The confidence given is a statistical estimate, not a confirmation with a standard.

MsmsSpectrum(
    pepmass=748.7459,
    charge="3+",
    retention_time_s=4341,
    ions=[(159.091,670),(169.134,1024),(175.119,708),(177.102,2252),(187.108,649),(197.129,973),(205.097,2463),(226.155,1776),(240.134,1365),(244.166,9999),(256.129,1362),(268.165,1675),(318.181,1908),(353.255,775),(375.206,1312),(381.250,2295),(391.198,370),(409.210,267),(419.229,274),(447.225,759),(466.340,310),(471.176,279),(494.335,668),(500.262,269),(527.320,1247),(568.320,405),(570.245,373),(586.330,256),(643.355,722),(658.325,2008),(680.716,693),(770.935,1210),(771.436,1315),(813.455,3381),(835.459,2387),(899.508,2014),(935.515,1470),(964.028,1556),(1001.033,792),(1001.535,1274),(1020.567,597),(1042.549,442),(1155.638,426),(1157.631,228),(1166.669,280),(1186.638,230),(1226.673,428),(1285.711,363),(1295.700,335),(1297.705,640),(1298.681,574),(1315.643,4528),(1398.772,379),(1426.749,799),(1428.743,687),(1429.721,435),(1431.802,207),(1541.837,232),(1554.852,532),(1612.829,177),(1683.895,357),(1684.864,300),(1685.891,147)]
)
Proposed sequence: GFLEKEAAIVSRPLNPFMPK (0.99)
Elemental formula: C104H166N26O27S; Calculated monoisotopic mass: 2243.2136 Da; Bond coverage: 11 of 19; Organism: Mus musculus; Neutral mass: 2243.216 Da; Residues whose order the peaks leave open: G1-F2, A7-I9, S11-P13, L14-N15, P16-F17, P19-K20
Labelled peaks:
  244.166 y2
  813.455 b15^2+
  205.097 b2
  835.459 y15^2+
  177.102 a2
  899.508 y16^2+
  318.181 b3
  226.155 y2-H2O
  964.028 y17^2+
  935.515 b17^2+
  771.436 y14^2+ M+1
  375.206 y3
  1001.535 b18^2+ M+1
  770.935 y14^2+
  1001.033 b18^2+
  447.225 b4
  643.355 y11^2+
  680.716 y18^3+
  187.108 int VS
  1020.567 y18^2+
  1398.772 b13
  1285.711 y11
  419.229 a4
  1186.638 y10

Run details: In terms of species, the sample is from Mus musculus. Recorded for this sample: material: nuclear extract; extract: GFP-trap immunoprecipitate. The protease here was trypsin. Acquisition details: instrument Q Exactive HF-X, fragmentation HCD.